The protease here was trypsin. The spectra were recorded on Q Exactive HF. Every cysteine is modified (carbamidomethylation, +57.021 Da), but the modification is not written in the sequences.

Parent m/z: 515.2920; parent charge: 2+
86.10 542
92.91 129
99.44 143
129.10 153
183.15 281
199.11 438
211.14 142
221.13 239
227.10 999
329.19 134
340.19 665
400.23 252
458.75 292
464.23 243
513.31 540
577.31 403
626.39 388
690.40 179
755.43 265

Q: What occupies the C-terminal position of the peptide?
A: Arginine [R].

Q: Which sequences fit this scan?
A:
  LPEIIAAM[+15.9949]R	firm

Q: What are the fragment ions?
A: 86.10 immonium L/I, 183.15 a2, 199.11 int(PE-CO), 211.14 b2, 227.10 int(PE), 340.19 b3, 458.75 y8²⁺, 464.23 y4, 577.31 y5, 690.40 y6

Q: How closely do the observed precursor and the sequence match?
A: Computed m/z 515.2917, giving +0.6 ppm error.

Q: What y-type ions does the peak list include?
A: y4, y5, y6 and y8.

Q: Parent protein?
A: Phosphopentomutase (deoB, Q04L81, Streptococcus pneumoniae), residues 321 to 329.